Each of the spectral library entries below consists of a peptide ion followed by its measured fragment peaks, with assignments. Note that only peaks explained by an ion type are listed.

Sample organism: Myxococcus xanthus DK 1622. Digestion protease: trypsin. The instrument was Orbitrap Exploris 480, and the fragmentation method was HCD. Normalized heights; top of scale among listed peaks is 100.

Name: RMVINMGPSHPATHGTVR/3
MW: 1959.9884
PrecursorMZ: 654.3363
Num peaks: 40
335.686 4 y6(2+)
371.205 3 y7(2+)
401.707 5 b7(2+)
410.726 6 y8-H2O(2+)
419.730 44 y8(2+)
432.256 5 y4
479.255 6 y9-H2O(2+)
488.260 9 y9(2+)
500.307 2 b4
553.275 15 b10-H2O(2+)
562.279 23 b10(2+)
569.318 8 y5
580.299 6 y11(2+)
608.808 2 y12(2+)
609.315 3 y12(2+) isotope
614.347 8 b5
637.323 7 b12-H2O(2+)
646.321 14 b12(2+)
648.338 16 parent-H2O(3+)
648.666 26 parent-NH3(3+)
670.365 11 y6
674.328 2 y13(2+)
687.837 2 b13-H2O(2+)
688.339 2 b13-NH3(2+)
717.392 2 a6
741.401 9 y7
745.387 6 b6
802.406 20 b7
821.436 3 y8-NH3
838.453 100 y8
885.444 2 b17-NH3(2+)
902.957 3 y17(2+)
958.488 5 y9-NH3
968.479 9 b9-H2O
975.507 5 y9
986.490 30 b9
1062.539 2 y10
1095.552 5 a10
1106.537 2 b10-NH3
1123.553 22 b10
Posterior probability: 99%

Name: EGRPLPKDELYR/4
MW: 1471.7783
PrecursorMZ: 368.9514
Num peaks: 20
321.157 9 y2-NH3
325.162 100 b3-H2O
338.182 75 y2
341.183 6 int(PKD)
403.711 5 y6-NH3(2+)
412.223 8 y6(2+)
422.215 29 b4-H2O
438.242 13 b8-H2O(2+)
448.587 6 y11(3+)
451.265 8 y3
451.740 5 y7-H2O(2+)
460.745 43 y7(2+)
470.227 4 int(PKDE)
502.763 18 b9-H2O(2+)
535.297 25 b5-H2O
562.302 6 y4-H2O
580.310 6 y4
677.333 5 y5-H2O
695.335 32 y5
823.430 16 y6
Posterior probability: 99%

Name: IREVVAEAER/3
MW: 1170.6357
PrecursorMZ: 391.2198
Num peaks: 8
304.164 26 y2
375.199 62 y3
399.234 34 b3
486.229 14 y4-H2O
504.243 64 y4
575.278 100 y5
597.369 55 b5
668.417 20 b6
Posterior probability: 99%

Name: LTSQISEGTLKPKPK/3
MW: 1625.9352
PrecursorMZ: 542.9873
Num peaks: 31
284.161 9 b3-H2O
317.145 5 int(TSQ)
329.183 10 int(SQI)
375.151 4 int(SEGT)
425.780 5 y8-H2O(2+)
430.231 7 b4
434.785 13 y8(2+)
469.314 33 y4
499.306 7 y9(2+)
525.307 6 b5-H2O
533.818 18 y10-H2O(2+)
536.982 4 parent-H2O(3+)
537.320 6 parent-H2O(3+) isotope
590.360 10 y11-H2O(2+)
597.408 13 y5
599.364 51 y11(2+)
654.392 7 y12-H2O(2+)
654.883 19 y12-NH3(2+)
663.396 14 y12(2+)
697.905 10 y13-H2O(2+)
698.401 11 y13-NH3(2+)
706.910 100 y13(2+)
710.494 8 y6
748.427 8 y14-H2O(2+)
748.926 8 y14-NH3(2+)
757.435 45 y14(2+)
811.549 5 y7
868.562 24 y8
997.606 10 y9
1084.637 34 y10
1197.723 13 y11
Posterior probability: 99%

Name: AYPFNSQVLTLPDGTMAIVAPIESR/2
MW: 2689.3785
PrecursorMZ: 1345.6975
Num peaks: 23
262.151 4 y2
359.171 10 int(PFN)
446.203 5 int(PFNS)
574.259 8 int(PFNSQ)
601.328 27 y5
672.369 21 y6
771.433 9 y7
884.519 3 y8
890.407 5 b8-NH3
907.423 8 b8
955.574 3 y9
1020.520 8 b9
1103.547 6 b10-H2O
1121.555 8 b10
1216.638 12 b11-H2O
1234.639 6 b11
1244.661 10 y12
1456.742 100 y14
1569.818 20 y15
1670.878 27 y16
1783.969 20 y17
1883.037 8 y18
2098.088 5 y20
Posterior probability: 99%